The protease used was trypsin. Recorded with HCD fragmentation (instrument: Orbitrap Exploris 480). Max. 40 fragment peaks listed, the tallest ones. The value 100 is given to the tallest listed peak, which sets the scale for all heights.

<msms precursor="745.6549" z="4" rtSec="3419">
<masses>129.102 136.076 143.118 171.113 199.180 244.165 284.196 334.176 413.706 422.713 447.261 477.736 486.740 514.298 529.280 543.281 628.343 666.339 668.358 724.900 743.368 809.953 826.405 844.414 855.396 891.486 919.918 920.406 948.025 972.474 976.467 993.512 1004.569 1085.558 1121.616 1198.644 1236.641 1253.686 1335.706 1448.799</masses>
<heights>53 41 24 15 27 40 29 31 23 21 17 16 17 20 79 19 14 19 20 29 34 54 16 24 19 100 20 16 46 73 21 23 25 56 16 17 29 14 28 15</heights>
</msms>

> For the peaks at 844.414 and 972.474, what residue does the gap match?
Gap of 128.060 observed, consistent with residue mass 128.059 for glutamine (Q).

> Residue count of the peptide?
Its length is 28 residues.

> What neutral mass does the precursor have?
Result 2978.590 Da; calc: (m/z − 1.00728) × 4.

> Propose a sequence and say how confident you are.
#1 KAGGSINDTQLIYGIIVDKEVVHPGMPK, probability 0.99

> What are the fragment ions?
891.486	y16++
529.280	y5+
972.474	b10+
1085.558	b11+
809.953	y15++
129.102	y1-H2O+
948.025	y17++
136.076	imm Y
244.165	y2+
743.368	b8+
334.176	internal IYG
284.196	internal GII
1236.641	y11+
724.900	y13++
1335.706	y12+
1004.569	y18++
143.118	internal GI-CO
844.414	b9+
413.706	b9-H2O++
993.512	y9+
422.713	b9++
668.358	y12++
514.298	b6+
666.339	y6+
543.281	b11++
447.261	internal LIYG
486.740	b10++
1198.644	b12+
826.405	b9-H2O+
1121.616	y10+
477.736	b10-H2O++
171.113	internal GI
1448.799	y13+
628.343	b7+

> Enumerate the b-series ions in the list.
b6, b7, b8, b9, b10, b11 and b12.